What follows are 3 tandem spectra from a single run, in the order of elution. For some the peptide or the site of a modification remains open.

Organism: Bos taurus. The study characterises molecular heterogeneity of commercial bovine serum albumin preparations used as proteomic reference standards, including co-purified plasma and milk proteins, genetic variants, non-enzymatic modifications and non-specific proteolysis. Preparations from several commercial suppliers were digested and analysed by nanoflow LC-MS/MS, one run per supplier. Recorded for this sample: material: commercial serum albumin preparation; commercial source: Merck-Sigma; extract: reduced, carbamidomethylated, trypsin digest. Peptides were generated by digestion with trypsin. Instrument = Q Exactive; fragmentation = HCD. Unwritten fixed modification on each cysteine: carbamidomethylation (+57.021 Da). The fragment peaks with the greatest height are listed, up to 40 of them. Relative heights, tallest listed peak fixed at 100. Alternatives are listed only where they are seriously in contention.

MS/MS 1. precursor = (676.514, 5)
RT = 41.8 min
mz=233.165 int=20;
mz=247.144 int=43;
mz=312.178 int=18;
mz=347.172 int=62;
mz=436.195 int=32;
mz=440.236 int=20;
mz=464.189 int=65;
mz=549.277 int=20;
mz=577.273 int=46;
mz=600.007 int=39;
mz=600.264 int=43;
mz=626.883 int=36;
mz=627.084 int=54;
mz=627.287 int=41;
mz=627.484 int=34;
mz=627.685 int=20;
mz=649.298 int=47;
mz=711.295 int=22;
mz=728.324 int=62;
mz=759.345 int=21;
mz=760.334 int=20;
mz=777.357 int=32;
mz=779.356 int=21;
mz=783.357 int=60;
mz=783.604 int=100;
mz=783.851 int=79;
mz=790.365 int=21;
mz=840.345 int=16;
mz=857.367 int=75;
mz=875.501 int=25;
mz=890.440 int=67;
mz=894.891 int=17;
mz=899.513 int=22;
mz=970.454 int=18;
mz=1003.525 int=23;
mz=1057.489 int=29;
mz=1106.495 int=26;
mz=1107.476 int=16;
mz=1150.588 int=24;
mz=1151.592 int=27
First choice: not identified
Several fragments fit a peptide of similar m/z: AQFILQGDACVK (2+), giving b3 347.17, y6 649.30, y7 777.36, y8 890.44, y9 1003.53, y10 1150.59

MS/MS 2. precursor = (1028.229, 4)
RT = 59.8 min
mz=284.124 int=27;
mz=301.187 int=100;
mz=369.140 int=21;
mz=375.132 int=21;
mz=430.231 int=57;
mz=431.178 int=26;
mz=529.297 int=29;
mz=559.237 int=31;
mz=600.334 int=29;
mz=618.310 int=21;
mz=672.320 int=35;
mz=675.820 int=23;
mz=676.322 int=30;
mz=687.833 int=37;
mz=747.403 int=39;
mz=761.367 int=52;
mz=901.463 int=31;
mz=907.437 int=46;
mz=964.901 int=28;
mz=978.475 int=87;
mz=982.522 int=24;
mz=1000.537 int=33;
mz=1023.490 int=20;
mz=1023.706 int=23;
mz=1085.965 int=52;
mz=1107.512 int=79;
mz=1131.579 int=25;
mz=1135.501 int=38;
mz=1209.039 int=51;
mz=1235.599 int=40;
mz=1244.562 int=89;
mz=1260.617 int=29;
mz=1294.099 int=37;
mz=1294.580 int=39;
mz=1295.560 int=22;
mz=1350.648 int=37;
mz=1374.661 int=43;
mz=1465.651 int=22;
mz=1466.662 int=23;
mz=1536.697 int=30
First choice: unknown
Several fragments fit a peptide of similar m/z: ATEEQLKTVMENFVAFVDKCCAADDKEACFAVEGPK (4+), giving y3 301.19, y4 430.23, b4 431.18, y5 529.30, b5 559.24, y6 600.33, b6 672.32, y7 747.40, b8 901.46, y8 907.44, y9 978.48, b9 1000.54, y10 1107.51, b11 1260.62, b12 1374.66, y14 1536.70

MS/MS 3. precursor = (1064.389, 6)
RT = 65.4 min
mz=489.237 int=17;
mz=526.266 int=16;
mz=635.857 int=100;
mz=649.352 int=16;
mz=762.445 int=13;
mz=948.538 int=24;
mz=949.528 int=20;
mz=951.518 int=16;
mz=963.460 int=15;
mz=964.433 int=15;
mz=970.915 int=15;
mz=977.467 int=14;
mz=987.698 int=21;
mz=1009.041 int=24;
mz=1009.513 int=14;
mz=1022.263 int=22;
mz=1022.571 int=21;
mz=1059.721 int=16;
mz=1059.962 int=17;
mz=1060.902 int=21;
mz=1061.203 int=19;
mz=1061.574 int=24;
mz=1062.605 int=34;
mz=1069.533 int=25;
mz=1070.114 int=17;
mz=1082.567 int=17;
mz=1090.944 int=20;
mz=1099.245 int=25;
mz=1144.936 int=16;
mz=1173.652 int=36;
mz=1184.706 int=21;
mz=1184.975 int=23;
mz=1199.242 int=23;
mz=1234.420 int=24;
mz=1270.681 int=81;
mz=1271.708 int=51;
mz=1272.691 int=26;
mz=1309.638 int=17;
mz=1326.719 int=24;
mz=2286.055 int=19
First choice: unknown